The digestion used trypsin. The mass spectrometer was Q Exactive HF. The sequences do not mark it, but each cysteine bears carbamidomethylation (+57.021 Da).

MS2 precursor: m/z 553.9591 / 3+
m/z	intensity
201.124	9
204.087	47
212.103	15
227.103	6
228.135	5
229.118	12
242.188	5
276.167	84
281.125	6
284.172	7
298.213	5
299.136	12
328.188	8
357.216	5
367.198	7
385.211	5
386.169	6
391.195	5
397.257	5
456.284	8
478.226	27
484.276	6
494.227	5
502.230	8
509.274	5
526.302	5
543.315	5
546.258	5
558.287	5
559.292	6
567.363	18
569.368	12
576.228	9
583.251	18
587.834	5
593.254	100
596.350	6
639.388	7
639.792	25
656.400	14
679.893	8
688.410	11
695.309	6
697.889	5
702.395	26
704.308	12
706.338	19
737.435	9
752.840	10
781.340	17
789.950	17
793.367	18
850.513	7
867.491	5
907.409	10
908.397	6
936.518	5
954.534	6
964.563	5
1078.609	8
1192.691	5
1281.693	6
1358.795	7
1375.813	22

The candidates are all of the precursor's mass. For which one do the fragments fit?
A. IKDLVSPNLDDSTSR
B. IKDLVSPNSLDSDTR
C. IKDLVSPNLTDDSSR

B
How many b and y ions does each candidate match? 8 for A, 14 for B and 8 for C.

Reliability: 99%
Assigned peaks: 593.254 [y5], 276.167 [y2], 478.226 [y4], 706.338 [y6], 793.367 [y7], 212.103 [internal-PN], 656.400 [b6], 299.136 [internal-SPN], 569.368 [b5], 229.118 [internal-DL], 907.409 [y8], 576.228 [y5-NH3], 201.124 [internal-SL], 328.188 [internal-DLV], 456.284 [internal-KDLV], 954.534 [b9], 386.169 [internal-SPNS], 281.125 [internal-SPN-H2O], 357.216 [b3], 936.518 [b9-H2O], 242.188 [b2], 867.491 [b8], 494.227 [y9-NH3++], 546.258 [y10++], 391.195 [y3]